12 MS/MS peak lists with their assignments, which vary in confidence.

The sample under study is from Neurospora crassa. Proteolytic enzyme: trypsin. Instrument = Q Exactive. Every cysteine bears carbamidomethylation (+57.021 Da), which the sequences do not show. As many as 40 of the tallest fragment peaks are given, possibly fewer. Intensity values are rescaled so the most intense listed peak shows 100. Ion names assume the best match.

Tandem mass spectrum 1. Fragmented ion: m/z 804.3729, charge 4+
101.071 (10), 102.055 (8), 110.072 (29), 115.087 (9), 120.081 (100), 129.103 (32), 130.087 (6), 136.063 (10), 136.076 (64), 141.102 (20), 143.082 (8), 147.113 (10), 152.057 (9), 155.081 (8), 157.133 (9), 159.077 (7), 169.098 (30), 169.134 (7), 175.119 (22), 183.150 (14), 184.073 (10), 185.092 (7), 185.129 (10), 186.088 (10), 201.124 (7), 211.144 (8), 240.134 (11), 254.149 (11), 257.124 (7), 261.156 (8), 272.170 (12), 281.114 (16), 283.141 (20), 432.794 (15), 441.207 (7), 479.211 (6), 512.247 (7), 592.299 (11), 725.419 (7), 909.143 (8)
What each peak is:
y1: 175.119
y7(2+): 432.794
y12(2+): 725.419
b4: 479.211
b5: 592.299
Imm-Q: 101.071
Imm-E: 102.055
Imm-H: 110.072
Imm-F: 120.081
What it could be: {"GFHHIPS[+79.9663]N[+0.9840]TDSDVEM[+15.9949]DQLNDIPLRPIR isolated at M+1": "unlikely, 30%", "GFHHIPS[+79.9663]NTDSDVEM[+15.9949]DQLN[+0.9840]DIPLRPIR isolated at M+1": "unlikely, 10%", "GFHHIPS[+79.9663]NTDSDVEM[+15.9949]DQLNDIPLRPIR isolated at M+2": "unlikely, 5%", "GFHHIPSNTDS[+79.9663]DVEM[+15.9949]DQLNDIPLRPIR isolated at M+2": "unlikely, 5%", "something unlisted": "possible, 50%"}

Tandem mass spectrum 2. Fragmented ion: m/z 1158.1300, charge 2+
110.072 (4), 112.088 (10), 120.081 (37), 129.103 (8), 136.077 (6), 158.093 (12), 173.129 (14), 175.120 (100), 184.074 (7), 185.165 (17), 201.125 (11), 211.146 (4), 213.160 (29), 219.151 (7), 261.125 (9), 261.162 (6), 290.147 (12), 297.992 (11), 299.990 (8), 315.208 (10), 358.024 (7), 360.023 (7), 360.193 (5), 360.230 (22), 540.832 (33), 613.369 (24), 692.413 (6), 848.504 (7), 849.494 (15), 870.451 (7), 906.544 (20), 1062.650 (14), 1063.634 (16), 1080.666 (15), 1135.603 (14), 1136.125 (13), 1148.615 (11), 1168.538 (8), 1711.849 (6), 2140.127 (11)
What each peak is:
y1: 175.120
y2: 290.147
y5: 613.369
y9: 1080.666
b2: 213.160
b3: 360.230
b19: 2140.127
y1-NH3: 158.093
y7-H2O: 848.504
y7-NH3: 849.494
y9-H2O: 1062.650
y9-NH3: 1063.634
a2: 185.165
int IP: 211.146
int LF: 261.162
int PRPLLD: 692.413
Imm-R-NH3: 112.088
Imm-F: 120.081
What it could be: {"VLFVCTANLTDTIPRPLLDR isolated at M+1": "probable, 90%"}
Calculated mass: 2313.2515 Da; Source protein: Lon protease homolog, mitochondrial (pim1, Q7S8C4); Protein's organism: Neurospora crassa

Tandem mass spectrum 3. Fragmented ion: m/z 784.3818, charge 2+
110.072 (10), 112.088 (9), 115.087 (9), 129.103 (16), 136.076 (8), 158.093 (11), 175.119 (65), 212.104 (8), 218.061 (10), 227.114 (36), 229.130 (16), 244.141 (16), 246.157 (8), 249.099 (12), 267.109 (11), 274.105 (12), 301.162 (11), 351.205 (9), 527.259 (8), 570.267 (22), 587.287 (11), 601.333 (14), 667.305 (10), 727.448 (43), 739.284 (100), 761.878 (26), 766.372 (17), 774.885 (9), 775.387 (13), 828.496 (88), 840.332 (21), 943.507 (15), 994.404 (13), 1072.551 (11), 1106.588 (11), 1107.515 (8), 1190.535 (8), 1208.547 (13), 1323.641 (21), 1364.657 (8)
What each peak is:
y1: 175.119
y2: 246.157
y7: 727.448
y8: 828.496
y10: 1106.588
y12: 1323.641
b2: 244.141
b3: 301.162
b6: 739.284
b7: 840.332
b9: 994.404
b11: 1208.547
y1-NH3: 158.093
y2-NH3: 229.130
b2-NH3: 227.114
b11-H2O: 1190.535
p-H2O(2+): 774.885
int GC: 218.061
Imm-R-NH3: 112.088
Imm-Y: 136.076
p-H2O(2+) 13C: 775.387
What it could be: {"SRGCYDTPGLTIAR isolated at M+1": "confident, 99%"}
Calculated mass: 1565.7620 Da; Source protein: Argininosuccinate synthase (arg-1, V5IPG7); Protein's organism: Neurospora crassa

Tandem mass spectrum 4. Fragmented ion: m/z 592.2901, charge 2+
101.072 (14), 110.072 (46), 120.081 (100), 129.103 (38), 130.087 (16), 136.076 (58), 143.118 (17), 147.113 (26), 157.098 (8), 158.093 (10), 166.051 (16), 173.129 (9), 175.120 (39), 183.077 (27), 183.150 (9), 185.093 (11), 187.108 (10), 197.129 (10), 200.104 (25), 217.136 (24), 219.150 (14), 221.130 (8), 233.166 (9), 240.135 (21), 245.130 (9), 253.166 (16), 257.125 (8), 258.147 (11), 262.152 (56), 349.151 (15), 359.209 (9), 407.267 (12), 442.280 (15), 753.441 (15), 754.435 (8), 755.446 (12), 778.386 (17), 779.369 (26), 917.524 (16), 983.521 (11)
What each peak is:
y1: 175.120
y2: 262.152
y7: 779.369
b2: 157.098
b3: 258.147
y1-NH3: 158.093
b3-H2O: 240.135
a2: 129.103
Imm-F: 120.081
What it could be: {"VGTFPFSAN[+0.9840]SR": "confident, 98%"}
Calculated mass: 1182.5669 Da; Source protein: Dihydrolipoyl dehydrogenase (NCU02407, Q7S477); Protein's organism: Neurospora crassa

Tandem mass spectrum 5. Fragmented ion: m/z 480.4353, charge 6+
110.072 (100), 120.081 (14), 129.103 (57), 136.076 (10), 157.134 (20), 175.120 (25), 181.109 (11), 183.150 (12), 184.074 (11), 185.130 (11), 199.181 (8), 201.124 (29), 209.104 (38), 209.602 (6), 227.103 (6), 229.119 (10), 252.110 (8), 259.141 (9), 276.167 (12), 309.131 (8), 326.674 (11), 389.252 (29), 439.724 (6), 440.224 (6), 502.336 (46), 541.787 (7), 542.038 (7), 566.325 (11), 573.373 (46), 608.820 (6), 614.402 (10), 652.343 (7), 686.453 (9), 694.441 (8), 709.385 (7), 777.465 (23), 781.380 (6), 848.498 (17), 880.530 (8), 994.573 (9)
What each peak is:
y1: 175.120
y2: 276.167
y3: 389.252
y4: 502.336
y5: 573.373
y6: 686.453
y8: 880.530
y9: 994.573
y10(2+): 566.325
b2: 209.104
b6: 652.343
b6(2+): 326.674
b7: 781.380
b8(2+): 439.724
y2-NH3: 259.141
b11-H2O(2+): 608.820
a2: 181.109
int IA-CO: 157.134
int IA: 185.130
int DI-CO: 201.124
int EP: 227.103
int DI: 229.119
int HN: 252.110
int HNG: 309.131
Imm-H: 110.072
b8(2+) 13C: 440.224
What it could be: {"HATKVDEPIKDILDGIHNGHIALLTR isolated at M+1": "probable, 95%"}
Calculated mass: 2875.5668 Da; Source protein: Fatty acid synthase subunit beta (cel-2, V5IMJ4); Protein's organism: Neurospora crassa

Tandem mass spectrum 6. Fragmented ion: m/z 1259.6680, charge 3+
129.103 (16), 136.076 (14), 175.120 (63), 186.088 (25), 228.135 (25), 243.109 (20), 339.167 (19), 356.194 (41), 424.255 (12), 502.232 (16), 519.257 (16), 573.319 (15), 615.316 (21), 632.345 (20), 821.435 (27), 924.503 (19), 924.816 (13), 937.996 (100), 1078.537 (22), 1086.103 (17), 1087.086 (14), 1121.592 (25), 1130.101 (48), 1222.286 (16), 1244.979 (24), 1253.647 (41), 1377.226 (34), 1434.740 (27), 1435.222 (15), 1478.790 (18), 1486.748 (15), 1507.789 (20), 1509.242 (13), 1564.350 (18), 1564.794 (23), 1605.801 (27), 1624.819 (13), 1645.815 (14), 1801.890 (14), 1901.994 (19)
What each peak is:
y1: 175.120
y5: 573.319
y7: 821.435
y9: 1078.537
y14: 1605.801
y16(2+): 937.996
y19(2+): 1130.101
b2: 228.135
b4: 356.194
b6: 632.345
b19(2+): 1086.103
y19-NH3(2+): 1121.592
y24-NH3(2+): 1377.226
y26-NH3(2+): 1507.789
b4-NH3: 339.167
b6-NH3: 615.316
int NA: 186.088
int NAG: 243.109
Imm-Y: 136.076
What it could be: {"INAGLYIFNPSVIDRVELRPTSIEQETFPAMVR isolated at M+1": "possible, 40%", "something unlisted": "possible, 60%"}

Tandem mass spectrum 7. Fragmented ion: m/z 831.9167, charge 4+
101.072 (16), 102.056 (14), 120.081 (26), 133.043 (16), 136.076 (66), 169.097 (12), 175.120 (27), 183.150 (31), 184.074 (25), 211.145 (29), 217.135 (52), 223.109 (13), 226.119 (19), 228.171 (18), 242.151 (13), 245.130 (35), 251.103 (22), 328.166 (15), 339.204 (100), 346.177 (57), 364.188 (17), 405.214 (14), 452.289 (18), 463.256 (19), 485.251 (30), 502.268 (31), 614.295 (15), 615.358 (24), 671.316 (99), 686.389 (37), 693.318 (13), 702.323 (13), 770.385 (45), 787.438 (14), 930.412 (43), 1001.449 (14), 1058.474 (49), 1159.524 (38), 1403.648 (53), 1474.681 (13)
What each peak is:
y1: 175.120
y3: 485.251
y4: 614.295
y5: 671.316
y6: 770.385
y7: 930.412
y8: 1001.449
y9: 1058.474
y10: 1159.524
y12: 1403.648
y12(2+): 702.323
y13: 1474.681
b2: 251.103
b3: 364.188
b4: 463.256
y12-H2O(2+): 693.318
b3-H2O: 346.177
b7-H2O: 686.389
b8-H2O: 787.438
a2: 223.109
int AP: 169.097
int PL-CO: 183.150
int PL: 211.145
int PF-CO: 217.135
int LQ: 242.151
int PF: 245.130
int PLQ: 339.204
int LQY: 405.214
int PLQY: 502.268
Imm-Q: 101.072
Imm-E: 102.056
Imm-F: 120.081
Imm-C(cam): 133.043
Imm-Y: 136.076
What it could be: {"YSIVVAATASEAAPLQYLAPFTGACVGEYFR isolated at M+2": "probable, 85%", "something unlisted": "unlikely, 15%"}
Calculated mass: 3321.6380 Da; Source protein: ATP synthase subunit alpha, mitochondrial (atp-1, P37211); Protein's organism: Neurospora crassa

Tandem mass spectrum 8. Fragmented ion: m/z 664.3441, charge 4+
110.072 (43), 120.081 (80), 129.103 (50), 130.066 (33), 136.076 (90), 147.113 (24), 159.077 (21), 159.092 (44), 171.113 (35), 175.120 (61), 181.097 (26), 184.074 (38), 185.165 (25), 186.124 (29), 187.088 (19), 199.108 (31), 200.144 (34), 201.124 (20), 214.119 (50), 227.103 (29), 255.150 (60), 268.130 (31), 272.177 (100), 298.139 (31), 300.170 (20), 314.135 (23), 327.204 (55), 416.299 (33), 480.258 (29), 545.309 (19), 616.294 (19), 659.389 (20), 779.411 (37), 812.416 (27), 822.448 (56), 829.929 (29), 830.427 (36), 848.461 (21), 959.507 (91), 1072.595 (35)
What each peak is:
y1: 175.120
y3: 416.299
y5: 659.389
y6: 822.448
y7: 959.507
y7(2+): 480.258
y8: 1072.595
y13(2+): 779.411
y14(2+): 829.929
b2: 300.170
a2: 272.177
int TG: 159.077
int PT-CO: 171.113
int PT-H2O: 181.097
int PT: 199.108
int PE: 227.103
int PEA: 298.139
int SPE: 314.135
Imm-H: 110.072
Imm-Y: 136.076
Imm-W: 159.092
y14(2+) 13C: 830.427
What it could be: {"WLPTSPEALTGEDALIHYQDLKR isolated at M+1": "probable, 90%"}
Calculated mass: 2652.3548 Da; Source protein: MFS transporter (NCU04656, Q1K6F9); Protein's organism: Neurospora crassa

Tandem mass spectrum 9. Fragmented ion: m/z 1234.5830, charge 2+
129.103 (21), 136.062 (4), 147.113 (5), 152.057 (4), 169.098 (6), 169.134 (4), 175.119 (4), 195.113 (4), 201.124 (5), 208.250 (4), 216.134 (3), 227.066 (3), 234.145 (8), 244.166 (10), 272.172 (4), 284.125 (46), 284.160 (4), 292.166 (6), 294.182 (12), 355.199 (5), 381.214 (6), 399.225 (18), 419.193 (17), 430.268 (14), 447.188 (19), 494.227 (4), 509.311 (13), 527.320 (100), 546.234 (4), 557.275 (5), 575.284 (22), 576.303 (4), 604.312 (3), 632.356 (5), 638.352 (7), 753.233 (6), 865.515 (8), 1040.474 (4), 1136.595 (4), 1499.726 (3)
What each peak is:
y1: 147.113
y2: 234.145
y4: 430.268
y5: 527.320
y8: 865.515
y1-H2O: 129.103
y2-H2O: 216.134
y5-H2O: 509.311
y6-NH3: 638.352
b5-H2O: 494.227
a2: 201.124
int PAD: 284.125
int PVS: 284.160
int PPV: 294.182
int PPVS: 381.214
int PADY: 447.188
int PADYK: 575.284
What it could be: {"EVPADYKPPTAVS[+79.9663]S[+79.9663]PIQPPVSK isolated at M+1": "unlikely, 20%", "EVPADY[+79.9663]KPPTAVSS[+79.9663]PIQPPVSK isolated at M+1": "unlikely, 15%", "EVPADYKPPT[+79.9663]AVSS[+79.9663]PIQPPVSK isolated at M+1": "unlikely, 10%", "EVPADY[+79.9663]KPPTAVS[+79.9663]SPIQPPVSK isolated at M+1": "unlikely, 10%", "something unlisted": "possible, 45%"}
Same sequence; the site is what is uncertain.

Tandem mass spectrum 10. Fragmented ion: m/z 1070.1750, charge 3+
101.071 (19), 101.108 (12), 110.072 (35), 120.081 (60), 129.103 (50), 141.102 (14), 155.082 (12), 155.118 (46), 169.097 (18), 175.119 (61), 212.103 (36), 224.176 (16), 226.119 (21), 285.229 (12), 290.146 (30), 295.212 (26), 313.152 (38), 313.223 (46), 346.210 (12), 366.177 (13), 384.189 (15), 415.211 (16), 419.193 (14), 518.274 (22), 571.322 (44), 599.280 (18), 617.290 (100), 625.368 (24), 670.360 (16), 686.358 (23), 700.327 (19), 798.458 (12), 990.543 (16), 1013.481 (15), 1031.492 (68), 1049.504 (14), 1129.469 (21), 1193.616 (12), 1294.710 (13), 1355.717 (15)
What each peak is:
y1: 175.119
y2: 290.146
y3: 419.193
y5: 617.290
y9: 1129.469
b3: 313.223
b6: 625.368
b12: 1294.710
y5-H2O: 599.280
y6-H3PO4: 700.327
y9-H3PO4: 1031.492
b2-H2O: 224.176
b3-H2O: 295.212
b19-H3PO4(2+): 990.543
a1: 101.108
a3: 285.229
int AP-CO: 141.102
int AP: 169.097
int PN: 212.103
int QP: 226.119
int PNT: 313.152
int APNT: 384.189
int PPSLFQ: 670.360
Imm-Q: 101.071
Imm-H: 110.072
Imm-F: 120.081
What it could be: {"KLAPNTPPSLFQPAPSHIT[+79.9663]PPHT[+79.9663]PTEDR isolated at M+2": "likely, 80%", "KLAPNTPPSLFQPAPS[+79.9663]HITPPHT[+79.9663]PTEDR isolated at M+2": "unlikely, 5%", "something unlisted": "unlikely, 15%"}
Same sequence; the site is what is uncertain.
Source protein: Trehalose phosphate synthase (NCU00793, Q7SFT8); Protein's organism: Neurospora crassa

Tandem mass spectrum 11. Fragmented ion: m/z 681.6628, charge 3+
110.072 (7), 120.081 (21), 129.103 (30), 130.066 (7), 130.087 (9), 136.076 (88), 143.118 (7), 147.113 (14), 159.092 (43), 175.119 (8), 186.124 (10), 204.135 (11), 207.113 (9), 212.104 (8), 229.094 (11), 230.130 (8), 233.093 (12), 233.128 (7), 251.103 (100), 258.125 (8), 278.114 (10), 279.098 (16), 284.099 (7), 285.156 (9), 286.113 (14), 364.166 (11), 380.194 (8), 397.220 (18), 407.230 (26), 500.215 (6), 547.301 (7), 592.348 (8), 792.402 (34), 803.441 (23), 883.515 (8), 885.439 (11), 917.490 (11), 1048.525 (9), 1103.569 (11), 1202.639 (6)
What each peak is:
y1: 147.113
y3: 407.230
y5: 592.348
y7: 803.441
y8: 917.490
y9: 1103.569
y10: 1202.639
b2: 279.098
y1-H2O: 129.103
y1-NH3: 130.087
y14-NH3(2+): 792.402
a2: 251.103
int GK: 186.124
int NP: 212.104
int NN: 229.094
int YN: 278.114
int NGI: 285.156
int NNG: 286.113
int PNGK: 397.220
Imm-Y: 136.076
Imm-W: 159.092
What it could be: {"DYYNNGIVWNPNGKPYK isolated at M+1": "likely, 65%", "DYYNN[+0.9840]GIVWNPNGKPYK": "unlikely, 30%", "DYYN[+0.9840]NGIVWNPNGKPYK": "unlikely, 5%"}
Deamidation and a 13C precursor both add about 1 Da.
Source protein: Adenylyl cyclase-associated protein (NCU08008, Q7SAN3); Protein's organism: Neurospora crassa

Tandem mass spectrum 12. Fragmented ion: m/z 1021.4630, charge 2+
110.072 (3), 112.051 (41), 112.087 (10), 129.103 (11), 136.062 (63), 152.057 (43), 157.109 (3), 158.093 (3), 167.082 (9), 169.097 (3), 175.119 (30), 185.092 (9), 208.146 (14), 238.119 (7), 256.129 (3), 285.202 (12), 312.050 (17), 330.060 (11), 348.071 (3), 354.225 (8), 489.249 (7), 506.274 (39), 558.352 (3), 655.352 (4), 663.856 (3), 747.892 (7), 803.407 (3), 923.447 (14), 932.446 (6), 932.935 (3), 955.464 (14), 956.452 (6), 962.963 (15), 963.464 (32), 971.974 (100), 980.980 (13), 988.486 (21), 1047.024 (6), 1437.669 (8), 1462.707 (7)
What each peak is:
y1: 175.119
y4: 506.274
y7: 803.407
y9: 988.486
b2: 285.202
y1-H2O: 157.109
y1-NH3: 158.093
y4-NH3: 489.249
b3-H3PO4: 354.225
b6-H3PO4: 655.352
b9-H3PO4: 955.464
b14-H3PO4: 1437.669
p-H3PO4(2+): 971.974
int PS-H2O: 167.082
int AP: 169.097
int PS: 185.092
Imm-R-NH3: 112.087
What it could be: {"RKS[+79.9663]TAENADNAPAEPSFR isolated at M+1": "likely, 75%", "RKST[+79.9663]AENADNAPAEPSFR isolated at M+1": "unlikely, 15%"}
Same sequence; the site is what is uncertain.
Source protein: Uncharacterized protein (NCU09370, V5IQW5); Protein's organism: Neurospora crassa